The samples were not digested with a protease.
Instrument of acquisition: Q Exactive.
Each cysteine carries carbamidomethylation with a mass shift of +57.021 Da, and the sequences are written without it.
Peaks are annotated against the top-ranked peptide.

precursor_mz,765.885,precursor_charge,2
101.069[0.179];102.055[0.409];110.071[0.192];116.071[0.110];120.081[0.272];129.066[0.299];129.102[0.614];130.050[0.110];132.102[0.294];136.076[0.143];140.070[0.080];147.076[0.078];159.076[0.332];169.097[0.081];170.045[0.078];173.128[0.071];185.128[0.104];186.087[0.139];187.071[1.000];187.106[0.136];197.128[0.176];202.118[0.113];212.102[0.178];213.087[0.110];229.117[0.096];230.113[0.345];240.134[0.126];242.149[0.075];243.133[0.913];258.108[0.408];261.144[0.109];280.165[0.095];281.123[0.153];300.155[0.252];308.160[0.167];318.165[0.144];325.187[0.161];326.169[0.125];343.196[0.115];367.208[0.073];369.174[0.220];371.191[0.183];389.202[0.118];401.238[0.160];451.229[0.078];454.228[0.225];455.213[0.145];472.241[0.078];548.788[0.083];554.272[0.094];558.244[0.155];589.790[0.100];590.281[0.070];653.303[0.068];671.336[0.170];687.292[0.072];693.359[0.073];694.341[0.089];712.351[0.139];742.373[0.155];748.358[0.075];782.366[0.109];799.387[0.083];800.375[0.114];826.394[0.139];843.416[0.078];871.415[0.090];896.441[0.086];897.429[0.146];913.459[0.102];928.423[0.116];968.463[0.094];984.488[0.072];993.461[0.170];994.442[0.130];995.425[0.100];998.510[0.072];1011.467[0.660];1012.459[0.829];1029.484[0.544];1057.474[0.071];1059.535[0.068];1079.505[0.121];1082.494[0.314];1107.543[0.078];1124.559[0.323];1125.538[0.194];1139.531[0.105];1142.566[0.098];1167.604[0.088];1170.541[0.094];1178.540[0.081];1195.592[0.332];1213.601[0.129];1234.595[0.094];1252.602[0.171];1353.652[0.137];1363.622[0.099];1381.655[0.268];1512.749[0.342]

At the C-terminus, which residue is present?
L/I, leucine or isoleucine.

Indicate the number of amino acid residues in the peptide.
14 amino acid residues.

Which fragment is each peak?
101.069 a(1); 102.055 Imm-E; 129.066 AG internal; 132.102 y(1); 159.076 AD-CO internal; 185.128 LA internal; 186.087 NA internal; 187.071 AD internal; 202.118 a(2); 212.102 b(2)-H2O; 213.087 b(2)-NH3; 229.117 DL internal; 230.113 b(2); 242.149 LAG internal; 243.133 y(2)-H2O; 258.108 AGE internal; 261.144 y(2); 300.155 y(3)-H2O; 318.165 y(3); 325.187 b(3)-H2O; 326.169 b(3)-NH3; 343.196 b(3); 371.191 y(4)-H2O; 389.202 y(4); 454.228 b(4)-H2O; 455.213 b(4)-NH3; 472.241 b(4); 712.351 b(6)-NH3; 826.394 b(7)-NH3; 843.416 b(7); 896.441 b(8)-H2O; 897.429 b(8)-NH3; 1011.467 b(9)-H2O; 1012.459 b(9)-NH3; 1029.484 b(9); 1059.535 y(10); 1124.559 b(10)-H2O; 1125.538 b(10)-NH3; 1142.566 b(10); 1195.592 b(11)-H2O; 1213.601 b(11); 1252.602 b(12)-H2O; 1381.655 b(13)-H2O

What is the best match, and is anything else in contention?
QTLEKENADLAGEL (prob. 0.99)

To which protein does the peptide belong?
Myosin-11 (Myh11, O08638), residues 1227 to 1240.

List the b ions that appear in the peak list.
b2, b3, b4, b7, b9, b10 and b11.

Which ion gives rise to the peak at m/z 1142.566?
Identity of m/z 1142.566: b(10) - the first 10 residues (QTLEKENADL), charge 1+.